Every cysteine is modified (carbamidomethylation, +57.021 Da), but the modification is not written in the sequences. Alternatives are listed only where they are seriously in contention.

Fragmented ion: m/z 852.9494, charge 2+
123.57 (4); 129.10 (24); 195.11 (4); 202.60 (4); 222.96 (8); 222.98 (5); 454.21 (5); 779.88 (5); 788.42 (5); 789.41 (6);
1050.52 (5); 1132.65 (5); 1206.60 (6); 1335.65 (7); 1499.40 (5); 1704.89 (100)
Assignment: KLQEGVFDELRNEK
Certainty: probable, 90%
Monoisotopic mass: 1703.8842 Da
Mass error: -0.0 ppm
Intensity explained: 77%
Bonds covered: 5 of 13
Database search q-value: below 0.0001
Protein: Putative cysteine synthase (cysM1, A0A060HR66)
Species: Nitrososphaera viennensis
Precursor neutral mass: 1703.884 Da
Residues the ladder does not order: K1-Q3, G5-V6, F7-D8, E9-E13
Assigned peaks:
m/z 788.42: y(6)
m/z 1050.52: y(8)
m/z 1206.60: y(10)
m/z 1335.65: y(11)
m/z 779.88: b(13)(2+)
m/z 129.10: y(1)-H2O
m/z 1704.89: precursor

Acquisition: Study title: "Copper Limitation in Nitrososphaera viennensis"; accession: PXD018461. The sample was taken from Nitrososphaera viennensis EN76. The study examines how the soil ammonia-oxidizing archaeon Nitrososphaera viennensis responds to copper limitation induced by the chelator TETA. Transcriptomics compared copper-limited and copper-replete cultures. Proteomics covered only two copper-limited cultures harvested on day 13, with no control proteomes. Sample conditions: strain: EN76; material: cells; treatment: copper limitation (TETA chelator); time: 13 days; extract: TRIzol protein extract. Peptides were generated by digestion with trypsin. Tandem mass spectra were obtained on Q Exactive Plus. The peak lists were processed by MaxQuant, which moves fragments of known charge to their 1+ m/z.